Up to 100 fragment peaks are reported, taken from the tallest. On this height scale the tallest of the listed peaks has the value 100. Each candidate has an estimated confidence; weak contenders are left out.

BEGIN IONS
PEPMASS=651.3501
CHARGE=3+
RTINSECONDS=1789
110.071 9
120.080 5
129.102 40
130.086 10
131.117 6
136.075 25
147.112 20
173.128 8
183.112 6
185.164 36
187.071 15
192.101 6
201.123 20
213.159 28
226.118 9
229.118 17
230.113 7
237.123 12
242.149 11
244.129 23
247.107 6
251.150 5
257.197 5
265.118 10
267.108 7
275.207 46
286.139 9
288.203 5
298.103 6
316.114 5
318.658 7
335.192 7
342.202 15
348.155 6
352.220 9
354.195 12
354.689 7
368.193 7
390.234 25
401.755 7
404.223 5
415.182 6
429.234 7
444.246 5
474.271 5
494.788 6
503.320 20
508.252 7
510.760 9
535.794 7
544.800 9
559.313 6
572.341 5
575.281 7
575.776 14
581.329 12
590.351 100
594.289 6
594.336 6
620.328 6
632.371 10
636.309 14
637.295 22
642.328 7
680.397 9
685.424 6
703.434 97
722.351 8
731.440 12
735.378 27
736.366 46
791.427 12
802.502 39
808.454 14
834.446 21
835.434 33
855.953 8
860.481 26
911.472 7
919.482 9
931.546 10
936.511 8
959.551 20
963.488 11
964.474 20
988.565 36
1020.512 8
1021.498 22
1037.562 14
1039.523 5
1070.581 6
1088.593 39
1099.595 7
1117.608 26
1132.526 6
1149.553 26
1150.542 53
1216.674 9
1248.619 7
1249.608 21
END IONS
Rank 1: IQEHQ(+0.98)VVEGEVISIDKK - 50%; alternatively IQEHQVVEGEVISIDKK picked at isotope +1 - 45%
The 1 Da shift has two readings: isotope or deamidation.
Neutral mass: 1951.028 Da
Assigned peaks under the best match:
ion	m/z
y(1)	147.112
y(2)	275.207
y(3)	390.234
y(4)	503.320
y(5)	590.351
y(6)	703.434
y(6)++	352.220
y(7)	802.502
y(7)++	401.755
y(8)	931.546
y(9)	988.565
y(9)++	494.788
y(10)	1117.608
y(10)++	559.313
y(11)	1216.674
y(14)++	791.427
y(15)++	855.953
b(2)	242.149
b(4)	508.252
b(5)	637.295
b(6)	736.366
b(7)	835.434
b(8)	964.474
b(9)	1021.498
b(10)	1150.542
b(10)++	575.776
b(11)	1249.608
y(1)-H2O	129.102
y(1)-NH3	130.086
y(2)-H2O	257.197
y(5)-H2O	572.341
y(6)-H2O	685.424
y(10)-H2O	1099.595
y(16)-NH3++	911.472
b(10)-H2O	1132.526
internal-IS-CO	173.128
internal-IS-H2O	183.112
internal-VI-CO	185.164
internal-EG	187.071
internal-IS	201.123
internal-VI	213.159
internal-Q(+0.98)V	229.118
internal-DK	244.129
internal-EH	267.108
internal-VEG	286.139
internal-EGE-H2O	298.103
internal-EGE	316.114
internal-EVI	342.202
internal-VEGE	415.182
internal-EVIS	429.234
internal-SIDK	444.246
immonium H	110.071

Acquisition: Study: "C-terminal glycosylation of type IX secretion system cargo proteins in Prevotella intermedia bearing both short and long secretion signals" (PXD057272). Source organism: Prevotella intermedia ATCC 25611 = DSM 20706. Conditions of this sample: strain: ATCC 25611; medium: brain-heart infusion and tryptic soy broth with hemin, vitamin K and cysteine; time: 24 h growth. For digestion, trypsin was used. Run on Orbitrap Fusion Lumos.